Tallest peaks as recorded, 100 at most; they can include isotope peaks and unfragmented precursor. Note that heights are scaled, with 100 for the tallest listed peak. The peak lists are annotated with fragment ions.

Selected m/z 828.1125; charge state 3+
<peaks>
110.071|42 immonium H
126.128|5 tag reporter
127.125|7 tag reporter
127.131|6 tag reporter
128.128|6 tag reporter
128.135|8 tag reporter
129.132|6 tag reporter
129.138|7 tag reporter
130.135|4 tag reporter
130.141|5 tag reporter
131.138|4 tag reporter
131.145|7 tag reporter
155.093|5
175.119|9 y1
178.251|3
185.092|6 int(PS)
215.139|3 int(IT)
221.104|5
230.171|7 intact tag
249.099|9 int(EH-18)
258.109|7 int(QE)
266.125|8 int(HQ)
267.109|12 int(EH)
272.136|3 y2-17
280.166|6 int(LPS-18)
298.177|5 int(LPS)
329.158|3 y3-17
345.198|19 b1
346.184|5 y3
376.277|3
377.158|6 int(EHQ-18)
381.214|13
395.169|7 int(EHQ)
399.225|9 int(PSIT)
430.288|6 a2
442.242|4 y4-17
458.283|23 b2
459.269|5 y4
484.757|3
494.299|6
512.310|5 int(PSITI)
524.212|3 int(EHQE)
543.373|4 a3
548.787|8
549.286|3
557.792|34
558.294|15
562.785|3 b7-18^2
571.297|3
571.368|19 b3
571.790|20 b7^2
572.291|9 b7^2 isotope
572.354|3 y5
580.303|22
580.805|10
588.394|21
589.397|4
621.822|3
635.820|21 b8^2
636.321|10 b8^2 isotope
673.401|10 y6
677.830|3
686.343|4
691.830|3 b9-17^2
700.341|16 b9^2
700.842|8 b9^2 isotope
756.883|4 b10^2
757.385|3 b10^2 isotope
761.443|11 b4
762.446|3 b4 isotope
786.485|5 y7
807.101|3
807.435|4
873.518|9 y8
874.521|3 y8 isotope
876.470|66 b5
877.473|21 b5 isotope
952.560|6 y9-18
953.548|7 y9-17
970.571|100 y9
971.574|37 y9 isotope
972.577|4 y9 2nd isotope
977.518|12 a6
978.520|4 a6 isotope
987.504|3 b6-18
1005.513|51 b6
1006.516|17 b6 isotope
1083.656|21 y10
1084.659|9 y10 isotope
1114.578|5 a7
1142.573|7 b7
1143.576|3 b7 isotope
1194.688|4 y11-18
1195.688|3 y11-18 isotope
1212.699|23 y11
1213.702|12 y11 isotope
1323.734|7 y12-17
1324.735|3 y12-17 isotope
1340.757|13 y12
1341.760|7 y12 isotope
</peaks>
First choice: [+229.1629]-DLLW[+3.9949]DEHQELPSITILGNR
Confidence: 0.90
Mods: a TMT 6/10/11-plex tag on the N-terminus and oxidation to kynurenine on W4
Elemental formula: C107[13C]4H177N28[15N]O35
Monoisotopic mass: 2481.3066 Da
Precursor mass error: +3.6 ppm
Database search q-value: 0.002
Taxon: Desulfitobacterium hafniense
Neutral mass: 2481.316 Da

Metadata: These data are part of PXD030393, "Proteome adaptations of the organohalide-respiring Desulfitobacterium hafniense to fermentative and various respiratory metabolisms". The sample comes from Desulfitobacterium hafniense DCB-2. Sample conditions: strain: DCB-2; material: cells; extract: OFF-Gel peptide fraction; fraction: 01. The digesting enzyme was trypsin. Acquisition: HCD on Orbitrap Fusion Lumos.